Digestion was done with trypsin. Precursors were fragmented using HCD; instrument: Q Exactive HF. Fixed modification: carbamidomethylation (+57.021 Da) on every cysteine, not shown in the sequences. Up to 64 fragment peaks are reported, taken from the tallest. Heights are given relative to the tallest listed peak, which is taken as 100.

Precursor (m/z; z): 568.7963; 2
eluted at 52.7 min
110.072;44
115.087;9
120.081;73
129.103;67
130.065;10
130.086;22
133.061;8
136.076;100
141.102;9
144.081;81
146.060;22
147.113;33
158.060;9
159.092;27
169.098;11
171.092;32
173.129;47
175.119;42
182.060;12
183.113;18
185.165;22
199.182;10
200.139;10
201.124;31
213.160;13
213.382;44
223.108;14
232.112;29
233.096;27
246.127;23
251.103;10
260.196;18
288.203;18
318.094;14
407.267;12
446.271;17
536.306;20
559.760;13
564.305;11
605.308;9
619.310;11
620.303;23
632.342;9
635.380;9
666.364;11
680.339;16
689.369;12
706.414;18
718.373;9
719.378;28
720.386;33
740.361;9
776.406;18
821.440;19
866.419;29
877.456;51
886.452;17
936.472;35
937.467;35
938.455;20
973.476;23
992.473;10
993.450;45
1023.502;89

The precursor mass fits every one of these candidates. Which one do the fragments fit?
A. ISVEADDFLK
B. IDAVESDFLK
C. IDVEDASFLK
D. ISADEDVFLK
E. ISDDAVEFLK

E, i.e. ISDDAVEFLK. Matched b and y ions stand at 6 for A, 4 for B, 4 for C, 6 for D and 10 for E.

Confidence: 0.99
Matched peaks: 147.11 y1 | 260.20 y2 | 407.27 y3 | 536.31 y4 | 635.38 y5 | 706.41 y6 | 821.44 y7 | 936.47 y8 | 1023.50 y9 | 201.12 b2 | 129.10 y1-H2O | 130.09 y1-NH3 | 183.11 b2-H2O | 173.13 a2 | 318.09 int. SDD | 120.08 immonium F | 937.47 y8 M+1